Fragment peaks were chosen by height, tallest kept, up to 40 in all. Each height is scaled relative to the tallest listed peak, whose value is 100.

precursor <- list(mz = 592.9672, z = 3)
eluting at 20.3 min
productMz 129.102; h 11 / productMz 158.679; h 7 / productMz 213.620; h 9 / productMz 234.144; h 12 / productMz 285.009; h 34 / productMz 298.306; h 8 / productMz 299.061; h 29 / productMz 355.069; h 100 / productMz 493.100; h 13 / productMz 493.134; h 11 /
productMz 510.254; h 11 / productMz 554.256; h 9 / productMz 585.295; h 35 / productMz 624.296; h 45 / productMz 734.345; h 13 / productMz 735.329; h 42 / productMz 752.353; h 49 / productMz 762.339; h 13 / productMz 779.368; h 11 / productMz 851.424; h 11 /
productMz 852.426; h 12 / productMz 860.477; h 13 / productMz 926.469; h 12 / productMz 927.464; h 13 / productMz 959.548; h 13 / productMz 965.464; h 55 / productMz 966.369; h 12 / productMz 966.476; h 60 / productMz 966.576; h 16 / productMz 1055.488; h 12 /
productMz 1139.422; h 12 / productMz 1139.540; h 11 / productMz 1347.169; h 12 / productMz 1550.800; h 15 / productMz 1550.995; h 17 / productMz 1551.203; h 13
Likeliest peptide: LKDNNVQNVQNEFSK (prob. 0.99)
Modified residues: none
Formula: C75H121N23O27
Calculated mass: 1775.8802 Da
Intensity explained: 42%
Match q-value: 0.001
Protein match: Uncharacterized protein (SS50377_12436, V6LS96)
Neutral mass: 1775.880 Da
Order not fixed by the main ion series: L1-N5, V6-Q7, E12-F13, S14-K15
Peak assignments:
- y1-H2O, 129.10
- y2, 234.14
- y4, 510.25
- b5, 585.30
- y5, 624.30
- y6-H2O, 734.35
- y6-NH3, 735.33
- y6, 752.35
- y7, 851.42
- y7 isotope, 852.43
- b8, 926.47
- b8 isotope, 927.46
- y8, 965.46

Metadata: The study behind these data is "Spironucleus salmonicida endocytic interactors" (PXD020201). The biological material was derived from Spironucleus salmonicida. Sample details: extract: native anti-HA co-immunoprecipitation eluate. Digestion protease: trypsin. The spectra were recorded on Orbitrap Fusion Lumos.